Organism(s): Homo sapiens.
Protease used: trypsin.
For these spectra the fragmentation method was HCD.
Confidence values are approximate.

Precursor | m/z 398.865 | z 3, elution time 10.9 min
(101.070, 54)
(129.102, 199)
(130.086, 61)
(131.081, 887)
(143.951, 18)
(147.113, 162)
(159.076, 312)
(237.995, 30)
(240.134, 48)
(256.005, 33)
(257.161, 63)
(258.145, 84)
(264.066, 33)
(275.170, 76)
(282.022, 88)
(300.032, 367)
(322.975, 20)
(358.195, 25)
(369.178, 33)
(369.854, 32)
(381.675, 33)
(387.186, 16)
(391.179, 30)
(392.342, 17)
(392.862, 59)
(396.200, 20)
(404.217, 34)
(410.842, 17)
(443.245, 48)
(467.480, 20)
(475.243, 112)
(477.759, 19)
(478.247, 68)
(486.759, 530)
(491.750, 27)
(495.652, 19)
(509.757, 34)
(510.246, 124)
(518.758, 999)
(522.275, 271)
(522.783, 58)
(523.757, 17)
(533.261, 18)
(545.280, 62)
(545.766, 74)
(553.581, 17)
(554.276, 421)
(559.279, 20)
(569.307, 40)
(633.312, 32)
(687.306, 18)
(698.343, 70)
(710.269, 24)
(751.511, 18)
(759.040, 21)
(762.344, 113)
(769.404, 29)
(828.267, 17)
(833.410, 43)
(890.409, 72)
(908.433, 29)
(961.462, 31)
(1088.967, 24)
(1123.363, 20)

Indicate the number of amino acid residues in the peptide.
10 residues long.

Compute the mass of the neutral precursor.
1193.573 Da, obtained as 3 × (m/z − 1.00728).

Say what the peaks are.
147.113 [y1 +K]; 275.170 [y2 +Q]; 404.217 [y3 +E]; 533.261 [y4 +E]; 475.243 [y7(2+) +M[Oxidation]RL]; 518.758 [y8(2+) +S]; 554.276 [y9(2+) +A]; 369.854 [y9(3+)]; 159.076 [b2 +SA]; 129.102 [y1-H2O]; 130.086 [y1-NH3]; 257.161 [y2-H2O]; 258.145 [y2-NH3]; 387.186 [y3-NH3]; 443.245 [y7-CH4SO(2+)]; 486.759 [y8-CH4SO(2+)]; 509.757 [y8-H2O(2+)]; 510.246 [y8-NH3(2+)]; 522.275 [y9-CH4SO(2+)]; 545.766 [y9-NH3(2+)]; 131.081 [a2]; 392.862 [p-H2O(3+)]; 101.070 [immonium Q]

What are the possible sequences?
SASM[Oxidation]RLEEQK
Estimated confidence: high, 99%
Competing matches: none